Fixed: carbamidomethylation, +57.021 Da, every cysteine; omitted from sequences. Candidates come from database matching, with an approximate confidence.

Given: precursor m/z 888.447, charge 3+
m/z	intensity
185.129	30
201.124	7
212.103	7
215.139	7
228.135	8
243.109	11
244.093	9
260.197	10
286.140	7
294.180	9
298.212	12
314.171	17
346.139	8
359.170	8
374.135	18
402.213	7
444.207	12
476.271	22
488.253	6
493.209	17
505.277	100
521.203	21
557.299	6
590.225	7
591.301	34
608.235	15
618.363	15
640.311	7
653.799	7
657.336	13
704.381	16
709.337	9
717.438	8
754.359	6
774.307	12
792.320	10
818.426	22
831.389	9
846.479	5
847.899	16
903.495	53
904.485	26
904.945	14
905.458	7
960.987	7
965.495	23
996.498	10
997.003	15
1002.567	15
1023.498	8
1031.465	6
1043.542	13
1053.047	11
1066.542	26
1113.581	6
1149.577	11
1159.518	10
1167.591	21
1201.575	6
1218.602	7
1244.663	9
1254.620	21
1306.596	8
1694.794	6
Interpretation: WSGVNINMEQFLNQVGEVIPNFK [very high]
Modifications: none | Elemental formula: C121H183N31O35S | From protein: N-acetylneuraminate lyase (PSYICH_LOCUS182, A0A9P0CFJ9) | Residues: 145-167 | Organism: Psylliodes chrysocephalus | Precursor neutral mass: 2662.319 Da | Stretches of unproven order: W1-I6, N7-E9, N13-Q14, P20-N21, F22-K23
Annotation: 294.180 -> y2 +FK | 505.277 -> y4 +PN | 618.363 -> y5 +I | 717.438 -> y6 +V | 846.479 -> y7 +E | 903.495 -> y8 +G | 1002.567 -> y9 +V | 1244.663 -> y11 +NQ | 657.336 -> b6 | 1031.465 -> b9 +NME | 1159.518 -> b10 +Q | 1306.596 -> b11 +F | 488.253 -> y4-NH3 | 1113.581 -> y10-NH3 | 557.299 -> y10-NH3++ | 640.311 -> b6-NH3 | 754.359 -> b7-NH3 | 286.140 -> int VGE | 359.170 -> int PNF

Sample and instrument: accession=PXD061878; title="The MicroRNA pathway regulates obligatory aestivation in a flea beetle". Organism: Psylliodes chrysocephalus. Recorded for this sample: material: whole body, adult females (pool of 4). Digested with trypsin. Fragmentation by HCD; spectra measured on Q Exactive.